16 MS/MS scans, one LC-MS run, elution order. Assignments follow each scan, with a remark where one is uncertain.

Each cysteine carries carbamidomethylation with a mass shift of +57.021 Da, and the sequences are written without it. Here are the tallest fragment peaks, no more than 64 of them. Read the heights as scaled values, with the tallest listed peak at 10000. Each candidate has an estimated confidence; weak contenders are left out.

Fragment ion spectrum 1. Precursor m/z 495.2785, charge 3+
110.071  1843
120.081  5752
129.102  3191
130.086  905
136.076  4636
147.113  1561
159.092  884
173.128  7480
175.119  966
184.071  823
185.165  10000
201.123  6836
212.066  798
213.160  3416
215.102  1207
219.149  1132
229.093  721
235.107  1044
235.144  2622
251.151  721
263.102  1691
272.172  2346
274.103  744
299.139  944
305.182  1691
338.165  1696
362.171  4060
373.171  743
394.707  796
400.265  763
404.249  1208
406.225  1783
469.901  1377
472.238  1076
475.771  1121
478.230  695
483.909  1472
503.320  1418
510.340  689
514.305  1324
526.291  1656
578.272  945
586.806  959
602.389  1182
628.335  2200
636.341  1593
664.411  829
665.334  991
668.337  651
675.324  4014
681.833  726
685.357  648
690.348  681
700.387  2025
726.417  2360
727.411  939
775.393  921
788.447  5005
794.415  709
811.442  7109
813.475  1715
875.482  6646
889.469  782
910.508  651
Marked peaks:
y1 +K 147.11
y7 811.44
y7++ 406.23
y8 +V 910.51
y10++ +DF 586.81
y11++ +V 636.34
b2 +VI 213.16
y1-H2O 129.10
y1-NH3 130.09
y7-NH3 794.42
a2 185.17
int VDF 362.17
int PNHTSK 665.33
immonium H 110.07
immonium F 120.08
Rank 1: VIVDFVPNHTSKK
Assignment confidence: 0.90
Not ruled out: nothing close
Mass error: -3.9 ppm
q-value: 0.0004

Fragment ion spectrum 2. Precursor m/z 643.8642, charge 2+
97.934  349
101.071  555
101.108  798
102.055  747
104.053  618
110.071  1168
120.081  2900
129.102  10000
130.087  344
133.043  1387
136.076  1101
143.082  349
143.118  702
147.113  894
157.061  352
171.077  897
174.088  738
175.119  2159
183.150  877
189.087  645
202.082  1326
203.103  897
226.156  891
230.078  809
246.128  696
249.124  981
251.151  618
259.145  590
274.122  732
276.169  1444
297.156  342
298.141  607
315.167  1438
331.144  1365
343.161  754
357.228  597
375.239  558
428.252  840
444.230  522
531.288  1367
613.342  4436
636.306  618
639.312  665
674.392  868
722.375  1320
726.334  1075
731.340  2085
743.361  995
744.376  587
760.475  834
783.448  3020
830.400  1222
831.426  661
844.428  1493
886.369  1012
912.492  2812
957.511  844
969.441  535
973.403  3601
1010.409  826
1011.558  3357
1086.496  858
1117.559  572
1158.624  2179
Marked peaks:
y1 +R 175.12
y5 613.34
y7 +GL 783.45
y8 +E 912.49
y9 +V 1011.56
y10 +F 1158.62
b2 +KF 276.17
b3 +V 375.24
b6 +EGL 674.39
b2-NH3 259.15
b3-H2O 357.23
a1 101.11
immonium Q 101.07
immonium E 102.06
immonium F 120.08
Rank 1: KFVEGLPQNVR
Assignment confidence: 0.99
Not ruled out: nothing close
Mass error: -0.3 ppm
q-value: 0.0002
Likely interfering peptide: NSLSCSFSETR, 2+, precursor 644.29. Ions: b2 202.08, b3 315.17, y5 639.31, y7 886.37, y8 973.40

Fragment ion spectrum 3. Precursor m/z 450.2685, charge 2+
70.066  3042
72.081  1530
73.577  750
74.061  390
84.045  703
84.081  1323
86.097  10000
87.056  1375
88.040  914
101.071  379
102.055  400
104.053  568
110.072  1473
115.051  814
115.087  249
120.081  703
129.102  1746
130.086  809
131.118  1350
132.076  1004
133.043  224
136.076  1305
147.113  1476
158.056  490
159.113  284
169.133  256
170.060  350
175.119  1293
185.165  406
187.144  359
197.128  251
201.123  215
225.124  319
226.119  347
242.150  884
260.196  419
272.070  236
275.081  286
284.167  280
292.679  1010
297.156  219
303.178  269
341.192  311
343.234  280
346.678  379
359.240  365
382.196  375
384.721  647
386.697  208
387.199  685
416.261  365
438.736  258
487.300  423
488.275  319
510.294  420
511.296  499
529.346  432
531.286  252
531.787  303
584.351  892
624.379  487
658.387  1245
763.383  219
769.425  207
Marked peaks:
y1 +R 175.12
y2 +Q 303.18
y3 +L 416.26
y4 +L 529.35
y5 +E 658.39
b2 +LQ 242.15
y6-NH3 769.43
y6-H2O++ 384.72
b2-NH3 225.12
immonium E-H2O 84.05
immonium L/I 86.10
immonium Q 101.07
immonium E 102.06
Rank 1: LQELLQR
Assignment confidence: 0.98
Not ruled out: nothing close
Mass error: -1.3 ppm
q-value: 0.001

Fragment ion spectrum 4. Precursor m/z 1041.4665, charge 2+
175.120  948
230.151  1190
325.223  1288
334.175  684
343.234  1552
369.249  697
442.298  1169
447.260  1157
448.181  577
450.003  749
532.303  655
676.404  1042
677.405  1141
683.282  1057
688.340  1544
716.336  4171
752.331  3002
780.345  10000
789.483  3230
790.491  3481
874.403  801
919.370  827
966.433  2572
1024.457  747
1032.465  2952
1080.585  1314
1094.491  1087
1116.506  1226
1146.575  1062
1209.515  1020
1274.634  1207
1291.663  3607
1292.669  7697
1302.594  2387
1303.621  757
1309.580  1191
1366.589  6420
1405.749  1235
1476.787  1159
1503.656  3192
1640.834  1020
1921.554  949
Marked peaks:
y1 +R 175.12
y6 683.28
y7 +P 780.35
y8 +W 966.43
y10 +GA 1094.49
y12 +TN 1309.58
y13 +G 1366.59
y14 +H 1503.66
y14++ 752.33
b7 716.34
b9 +GT 874.40
b12 +NGA 1116.51
b13 +W 1302.59
b5-H2O 448.18
a7 688.34
parent-H2O++ 1032.47
Rank 1: GSGYTLHGTNGAWPGSGFCR
Assignment confidence: 0.90
Not ruled out: nothing close
Mass error: +0.5 ppm
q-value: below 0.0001

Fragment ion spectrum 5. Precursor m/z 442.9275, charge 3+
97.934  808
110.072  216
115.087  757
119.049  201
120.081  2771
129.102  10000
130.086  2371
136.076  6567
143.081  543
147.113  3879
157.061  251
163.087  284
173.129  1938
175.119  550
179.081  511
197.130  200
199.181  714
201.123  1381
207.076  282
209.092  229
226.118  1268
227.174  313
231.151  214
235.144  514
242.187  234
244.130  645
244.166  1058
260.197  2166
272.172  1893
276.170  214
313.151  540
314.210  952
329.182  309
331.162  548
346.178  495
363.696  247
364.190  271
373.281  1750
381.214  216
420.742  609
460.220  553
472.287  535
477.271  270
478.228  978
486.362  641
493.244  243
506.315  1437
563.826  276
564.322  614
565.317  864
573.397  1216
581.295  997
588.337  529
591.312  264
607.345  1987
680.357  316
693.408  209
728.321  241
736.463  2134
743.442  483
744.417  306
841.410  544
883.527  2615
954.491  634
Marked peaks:
y1 +K 147.11
y2 +I 260.20
y3 +L 373.28
y4 +I 486.36
y5 +S 573.40
y6 +Y 736.46
y7 +F 883.53
y8++ +K 506.32
y9++ +D 563.83
y10++ +S 607.35
b2 +LS 201.12
b5 +DKF 591.31
b7 +YS 841.41
b8 +I 954.49
y1-H2O 129.10
y1-NH3 130.09
y2-H2O 242.19
a2 173.13
int IL-CO 199.18
int IL 227.17
int DK 244.13
int KF 276.17
int SDK-H2O 313.15
int SIL 314.21
int SDK 331.16
int YSIL 477.27
int SDKF 478.23
immonium F 120.08
immonium Y 136.08
Rank 1: LSDKFYSILIK
Assignment confidence: 0.99
Not ruled out: nothing close
Mass error: +0.9 ppm
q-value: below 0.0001

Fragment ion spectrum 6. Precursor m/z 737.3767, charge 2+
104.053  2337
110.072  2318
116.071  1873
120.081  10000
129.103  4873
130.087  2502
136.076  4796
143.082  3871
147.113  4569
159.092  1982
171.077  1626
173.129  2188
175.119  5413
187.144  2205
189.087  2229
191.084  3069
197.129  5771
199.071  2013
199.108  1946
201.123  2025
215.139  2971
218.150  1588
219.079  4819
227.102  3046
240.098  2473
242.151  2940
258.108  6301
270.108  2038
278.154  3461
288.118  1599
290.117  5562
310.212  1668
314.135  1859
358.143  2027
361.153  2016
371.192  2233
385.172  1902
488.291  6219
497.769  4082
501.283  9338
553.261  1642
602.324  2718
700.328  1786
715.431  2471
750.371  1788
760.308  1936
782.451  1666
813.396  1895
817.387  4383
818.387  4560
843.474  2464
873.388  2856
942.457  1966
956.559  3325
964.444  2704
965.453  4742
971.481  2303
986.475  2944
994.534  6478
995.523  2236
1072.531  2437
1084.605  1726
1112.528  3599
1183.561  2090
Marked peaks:
y1 +K 147.11
y2 +M 278.15
y4 +PL 488.29
b6 760.31
b7 +L 873.39
b8 +I 986.48
y1-H2O 129.10
y1-NH3 130.09
immonium M 104.05
immonium H 110.07
immonium Y 136.08
Rank 1: DYCAHLLIPLMK
Assignment confidence: 0.90
Not ruled out: nothing close
Mass error: -8.9 ppm
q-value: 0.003

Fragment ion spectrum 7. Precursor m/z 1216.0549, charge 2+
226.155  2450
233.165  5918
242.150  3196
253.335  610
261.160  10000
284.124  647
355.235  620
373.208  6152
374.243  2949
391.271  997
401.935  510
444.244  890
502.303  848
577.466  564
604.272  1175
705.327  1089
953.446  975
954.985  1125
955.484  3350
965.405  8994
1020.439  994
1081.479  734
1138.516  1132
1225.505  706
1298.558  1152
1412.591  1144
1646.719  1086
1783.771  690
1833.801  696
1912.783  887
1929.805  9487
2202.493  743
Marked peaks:
y3 +PKE 373.21
y4 +A 444.24
y5 +C 604.27
y6 +T 705.33
y8 +TF 953.45
y10 +GQ 1138.52
y11 +C 1298.56
y12 +N 1412.59
y17 1929.81
y17++ 965.41
b2 +FL 261.16
b3 +L 374.24
b4 +Q 502.30
y17-NH3 1912.78
y18-H2O++ 1020.44
a2 233.17
int PK 226.16
int LQ 242.15
int PGE 284.12
int LLQ 355.24
Rank 1: FLLQPGESFNCGQTFTCAPKE
Assignment confidence: 0.99
Not ruled out: nothing close
Mass error: -1.3 ppm
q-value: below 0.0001

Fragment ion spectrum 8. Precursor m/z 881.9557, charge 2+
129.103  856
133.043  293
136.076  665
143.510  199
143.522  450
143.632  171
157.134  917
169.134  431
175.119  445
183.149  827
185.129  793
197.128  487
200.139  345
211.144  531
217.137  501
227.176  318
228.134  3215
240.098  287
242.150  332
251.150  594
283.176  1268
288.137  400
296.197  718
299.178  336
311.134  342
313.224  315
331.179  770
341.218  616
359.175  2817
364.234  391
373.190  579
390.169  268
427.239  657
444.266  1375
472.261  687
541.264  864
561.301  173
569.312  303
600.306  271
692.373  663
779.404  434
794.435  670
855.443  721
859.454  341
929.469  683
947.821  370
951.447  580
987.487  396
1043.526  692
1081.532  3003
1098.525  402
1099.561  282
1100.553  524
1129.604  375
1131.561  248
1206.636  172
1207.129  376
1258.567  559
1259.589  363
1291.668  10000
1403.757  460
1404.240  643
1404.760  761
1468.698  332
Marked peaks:
y1 +R 175.12
y6 692.37
y7 +Y 855.44
y9 +PE 1081.53
y9++ 541.26
y11 +PI 1291.67
y12 +I 1404.76
b3 +AGV 228.13
b4 +M 359.18
b5 +I 472.26
b6 +P 569.31
a3 200.14
a4 331.18
a5 444.27
int IP-CO 183.15
int IP 211.14
int GVM 288.14
int PEY 390.17
int PIPEY 600.31
immonium Y 136.08
Rank 1: AGVMIPIPEYPLYSGR
Assignment confidence: 0.90
Not ruled out: nothing close
Mass error: -8.8 ppm
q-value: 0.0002

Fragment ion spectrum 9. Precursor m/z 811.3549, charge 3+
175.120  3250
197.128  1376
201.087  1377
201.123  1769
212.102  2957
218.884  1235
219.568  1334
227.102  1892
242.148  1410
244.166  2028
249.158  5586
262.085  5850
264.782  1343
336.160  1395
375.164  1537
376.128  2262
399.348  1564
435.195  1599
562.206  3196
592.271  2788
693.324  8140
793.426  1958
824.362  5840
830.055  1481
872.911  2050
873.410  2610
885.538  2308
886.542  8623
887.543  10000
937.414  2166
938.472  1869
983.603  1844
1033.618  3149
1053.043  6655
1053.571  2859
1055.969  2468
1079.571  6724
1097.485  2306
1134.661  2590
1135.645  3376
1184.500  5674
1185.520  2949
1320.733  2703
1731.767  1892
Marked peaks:
y5 592.27
y6 +T 693.32
y7 +M 824.36
y9 +CL 1097.49
y10 +S 1184.50
b2 +TC 262.09
b3 +N 376.13
b4 +W 562.21
int PNY 375.16
Rank 1: TCNWIQAPNYSCLMTGSWDK
Assignment confidence: 0.90
Not ruled out: nothing close
Mass error: +1.4 ppm
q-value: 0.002

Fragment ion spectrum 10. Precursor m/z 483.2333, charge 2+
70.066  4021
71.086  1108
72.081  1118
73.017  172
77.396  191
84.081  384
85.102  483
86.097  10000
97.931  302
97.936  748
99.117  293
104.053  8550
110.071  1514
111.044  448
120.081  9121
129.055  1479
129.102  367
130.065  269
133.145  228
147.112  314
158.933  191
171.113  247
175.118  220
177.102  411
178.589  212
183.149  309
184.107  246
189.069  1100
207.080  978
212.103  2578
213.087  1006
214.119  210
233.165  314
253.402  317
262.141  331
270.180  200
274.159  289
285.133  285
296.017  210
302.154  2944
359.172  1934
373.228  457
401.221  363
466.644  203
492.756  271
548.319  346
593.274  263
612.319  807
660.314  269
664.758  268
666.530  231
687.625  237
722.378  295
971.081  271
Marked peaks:
y2 +MG 207.08
b2 +MG 189.07
b3 +I 302.15
b4 +V 401.22
b6 +PN 612.32
a3 274.16
a4 373.23
int GI 171.11
int PN-CO 184.11
int PN 212.10
int GIV 270.18
int PNF 359.17
immonium P 70.07
immonium V 72.08
immonium L/I 86.10
immonium M 104.05
immonium F 120.08
Rank 1: MGIVPNFMG
Assignment confidence: 0.90
Not ruled out: nothing close
Mass error: +1.0 ppm
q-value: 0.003

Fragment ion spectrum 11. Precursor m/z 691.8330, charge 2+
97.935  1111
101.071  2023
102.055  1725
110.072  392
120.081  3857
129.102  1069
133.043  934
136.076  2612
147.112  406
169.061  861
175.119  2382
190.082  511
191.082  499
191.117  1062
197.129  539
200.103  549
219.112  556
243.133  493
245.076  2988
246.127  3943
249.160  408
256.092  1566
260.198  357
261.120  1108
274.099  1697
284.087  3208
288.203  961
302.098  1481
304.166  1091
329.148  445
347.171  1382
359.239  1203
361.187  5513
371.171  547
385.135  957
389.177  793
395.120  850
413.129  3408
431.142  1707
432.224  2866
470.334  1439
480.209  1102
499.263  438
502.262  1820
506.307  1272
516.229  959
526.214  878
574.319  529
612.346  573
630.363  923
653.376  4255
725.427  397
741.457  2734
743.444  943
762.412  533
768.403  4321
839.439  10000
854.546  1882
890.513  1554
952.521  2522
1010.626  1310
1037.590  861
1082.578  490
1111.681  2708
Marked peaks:
y1 +R 175.12
y2 +I 288.20
y3 +A 359.24
y4 +F 506.31
y5 +F 653.38
y6 +D 768.40
y7 +A 839.44
y8 +I 952.52
b3 +EGD 302.10
b4 +E 431.14
b2-H2O 169.06
b3-H2O 284.09
b4-H2O 413.13
b5-H2O 526.21
a1 102.06
int EI 243.13
int DE 245.08
immonium F 120.08
Rank 1: EGDEIADFFAIR
Assignment confidence: 0.99
Not ruled out: nothing close
Mass error: +0.0 ppm
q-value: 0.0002
Likely interfering peptide: FAQFFICPLLK, 2+, precursor 692.38. Ions: y1 147.11, b2 219.11, y2 260.20, b3 347.17, y4 470.33, y5 630.36, y6 743.44, y7 890.51, y8 1037.59

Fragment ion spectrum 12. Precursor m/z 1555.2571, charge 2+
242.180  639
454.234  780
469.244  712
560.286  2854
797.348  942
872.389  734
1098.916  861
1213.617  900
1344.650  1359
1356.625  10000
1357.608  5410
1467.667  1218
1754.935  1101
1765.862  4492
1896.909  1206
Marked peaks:
y5 560.29
y12 1356.63
y16 1765.86
y17 +M 1896.91
b11 1213.62
b12 +M 1344.65
y13-NH3 1467.67
Rank 1: LVGDPNLEFVEMPALQPPEVQMDPNMAK
Assignment confidence: 0.60
Not ruled out: nothing close

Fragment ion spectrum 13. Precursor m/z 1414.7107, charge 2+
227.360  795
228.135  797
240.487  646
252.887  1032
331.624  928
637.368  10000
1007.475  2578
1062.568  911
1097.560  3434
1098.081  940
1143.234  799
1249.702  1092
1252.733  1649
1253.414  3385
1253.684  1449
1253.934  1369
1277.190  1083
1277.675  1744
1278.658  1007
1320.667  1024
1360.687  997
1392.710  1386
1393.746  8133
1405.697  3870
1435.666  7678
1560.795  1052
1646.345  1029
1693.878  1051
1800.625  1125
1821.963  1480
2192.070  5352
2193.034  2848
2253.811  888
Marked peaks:
y5 637.37
y12 1393.75
y16 1821.96
y19++ +TRD 1097.56
b9 1007.48
b12 +EAI 1320.67
b13 +D 1435.67
b20 2192.07
parent-H2O++ 1405.70
Rank 1: LATYGETRDEAIDLMNVALDSYVIR
Assignment confidence: 0.60
Not ruled out: nothing close

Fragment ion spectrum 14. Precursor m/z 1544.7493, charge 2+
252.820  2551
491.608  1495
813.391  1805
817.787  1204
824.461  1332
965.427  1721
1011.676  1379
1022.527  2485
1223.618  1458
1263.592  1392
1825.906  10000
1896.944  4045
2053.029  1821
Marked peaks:
y9 1022.53
y17 1825.91
y18 +A 1896.94
y20 +GV 2053.03
Rank 1: AINPECGFFGVAPGTSFLSNPIAMSTFQK
Assignment confidence: 0.60
Not ruled out: nothing close

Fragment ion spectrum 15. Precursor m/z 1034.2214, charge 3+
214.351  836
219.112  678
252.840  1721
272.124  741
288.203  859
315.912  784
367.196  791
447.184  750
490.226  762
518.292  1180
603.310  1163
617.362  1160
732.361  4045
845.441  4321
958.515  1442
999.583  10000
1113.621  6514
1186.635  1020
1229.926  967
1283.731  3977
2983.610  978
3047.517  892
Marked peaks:
y2 +LR 288.20
y4 +TE 518.29
y5 +V 617.36
y9 999.58
y10 +N 1113.62
y12 +GL 1283.73
b2 +AF 219.11
b5 +AEA 490.23
b6 +L 603.31
b7 +E 732.36
b8 +I 845.44
b9 +I 958.52
int AEA 272.12
Rank 1: AFAEALEIIPYTLAENAGLNPIATVTELR
Assignment confidence: 0.90
Not ruled out: nothing close
Mass error: -2.2 ppm
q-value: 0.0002

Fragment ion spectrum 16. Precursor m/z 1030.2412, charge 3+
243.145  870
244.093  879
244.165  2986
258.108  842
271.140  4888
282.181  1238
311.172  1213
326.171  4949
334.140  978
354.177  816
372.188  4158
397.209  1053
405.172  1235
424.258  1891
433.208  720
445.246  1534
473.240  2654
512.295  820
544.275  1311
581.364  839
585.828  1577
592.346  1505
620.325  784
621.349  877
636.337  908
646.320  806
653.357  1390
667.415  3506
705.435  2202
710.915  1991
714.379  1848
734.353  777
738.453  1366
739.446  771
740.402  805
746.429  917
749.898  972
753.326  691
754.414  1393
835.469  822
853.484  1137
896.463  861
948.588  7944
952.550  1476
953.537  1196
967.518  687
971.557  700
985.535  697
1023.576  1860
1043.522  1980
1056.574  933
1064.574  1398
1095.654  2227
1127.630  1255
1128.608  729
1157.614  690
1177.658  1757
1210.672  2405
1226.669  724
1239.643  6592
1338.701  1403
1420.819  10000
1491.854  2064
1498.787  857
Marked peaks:
y2 +PK 244.17
y7 667.42
y8 +A 738.45
y10 +PI 948.59
y11 +F 1095.65
y12 +D 1210.67
y14 +PI 1420.82
y14++ 710.92
y15 +A 1491.85
y15++ 746.43
b3 +NGV 271.14
b4 +T 372.19
b7 +PLA 653.36
b8 +S 740.40
b9 +I 853.48
b10 +V 952.55
b11 +A 1023.58
b16 1498.79
b4-H2O 354.18
b7-NH3 636.34
b9-H2O 835.47
b14-H2O 1338.70
a3 243.15
int ADA 258.11
int PLA 282.18
int APAA 311.17
int PID 326.17
int FAD 334.14
int APID 397.21
int PAAAI 424.26
int PIDF 473.24
int PLASIV 581.36
Rank 1: NGVTPLASIVAFADAAVAPIDFPIAPAAAIPK
Assignment confidence: 0.99
Not ruled out: nothing close
Mass error: +0.3 ppm
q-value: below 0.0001

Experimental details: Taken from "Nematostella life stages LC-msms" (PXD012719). Sample from Nematostella vectensis. Protease: trypsin. The peptide ions were fragmented by HCD; the mass spectrometer was Q Exactive.